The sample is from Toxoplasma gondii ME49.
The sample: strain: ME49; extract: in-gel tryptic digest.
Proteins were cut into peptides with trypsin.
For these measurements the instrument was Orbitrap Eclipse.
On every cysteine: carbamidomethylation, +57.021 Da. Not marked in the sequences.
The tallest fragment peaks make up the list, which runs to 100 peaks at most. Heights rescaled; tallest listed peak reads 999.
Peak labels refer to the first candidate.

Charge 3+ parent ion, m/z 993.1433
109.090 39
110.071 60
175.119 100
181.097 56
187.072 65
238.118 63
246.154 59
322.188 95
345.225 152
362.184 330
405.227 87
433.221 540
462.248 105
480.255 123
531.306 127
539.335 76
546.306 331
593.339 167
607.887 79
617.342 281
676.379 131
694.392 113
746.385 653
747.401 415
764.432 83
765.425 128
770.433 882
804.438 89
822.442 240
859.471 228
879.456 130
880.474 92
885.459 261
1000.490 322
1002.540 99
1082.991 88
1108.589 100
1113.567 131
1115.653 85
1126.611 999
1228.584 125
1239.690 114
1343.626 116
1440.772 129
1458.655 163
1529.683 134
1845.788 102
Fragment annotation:
| m/z | ion |
|---|---|
| 110.07 | imm. H |
| 175.12 | y1 |
| 187.07 | int. GE |
| 246.15 | y2 |
| 322.19 | b3 |
| 345.23 | y3 |
| 462.25 | b5-18 |
| 480.26 | b5 |
| 531.31 | y4 |
| 593.34 | b6 |
| 676.38 | b7-18 |
| 694.39 | b7 |
| 747.40 | b8-18 |
| 765.43 | b8 |
| 770.43 | y7 |
| 804.44 | b9-18 |
| 822.44 | b9 |
| 885.46 | y8 |
| 1000.49 | y9 |
| 1002.54 | b11-18 |
| 1113.57 | y10 |
| 1228.58 | y11 |
| 1343.63 | y12 |
| 1458.66 | y13 |
| 1529.68 | y14 |
Candidate sequences:
  AIHSALTAGPTLGEEADDDLDDPAAWVAR	very high, 99%
Modified residues: none
Error: -0.7 ppm
Cleavages seen: 18 of 28
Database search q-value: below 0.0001